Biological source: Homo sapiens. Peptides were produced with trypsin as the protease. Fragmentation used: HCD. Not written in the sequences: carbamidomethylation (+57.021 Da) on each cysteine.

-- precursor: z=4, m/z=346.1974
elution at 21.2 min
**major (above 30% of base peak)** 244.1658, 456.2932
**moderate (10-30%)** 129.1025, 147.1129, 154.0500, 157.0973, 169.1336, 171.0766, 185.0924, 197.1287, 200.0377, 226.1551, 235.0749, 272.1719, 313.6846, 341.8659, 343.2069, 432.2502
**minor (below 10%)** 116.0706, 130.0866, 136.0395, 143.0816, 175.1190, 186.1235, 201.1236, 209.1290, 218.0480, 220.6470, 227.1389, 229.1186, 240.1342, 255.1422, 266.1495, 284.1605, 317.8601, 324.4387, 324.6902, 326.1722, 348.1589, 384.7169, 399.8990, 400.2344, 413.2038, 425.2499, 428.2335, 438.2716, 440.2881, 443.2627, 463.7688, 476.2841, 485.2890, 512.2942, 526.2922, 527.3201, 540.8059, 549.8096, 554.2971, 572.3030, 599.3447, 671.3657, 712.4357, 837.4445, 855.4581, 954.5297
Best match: SPVEEKGKSPVPK
Conf.: 0.99
Mods: none
Elemental formula: C61H104N16O20
Precursor mass error: -0.6 ppm
Share of listed intensity explained: 44%
Bond coverage: 9 of 12
Protein: Neurofilament medium polypeptide (NEFM, P07197)
Taxon: Homo sapiens
Peak labels: 129.1025 -> y1-H2O, 130.0866 -> y1-NH3, 147.1129 -> y1, 157.0973 -> a2, 185.0924 -> b2, 220.6470 -> y4^2, 226.1551 -> y2-H2O, 227.1389 -> y2-NH3, 244.1658 -> y2, 266.1495 -> b3-H2O, 284.1605 -> b3, 324.4387 -> y12^4, 324.6902 -> y12^4 M+1, 326.1722 -> int. PVE, 399.8990 -> y11^3, 400.2344 -> y11^3 M+1, 413.2038 -> b4, 428.2335 -> b8^2, 432.2502 -> y12^3, 440.2881 -> y4, 443.2627 -> int. EKGK, 476.2841 -> y9-H2O^2, 485.2890 -> y9^2, 527.3201 -> y5, 540.8059 -> y10-H2O^2, 549.8096 -> y10^2, 599.3447 -> y11^2, 712.4357 -> y7, 837.4445 -> b8-H2O, 855.4581 -> b8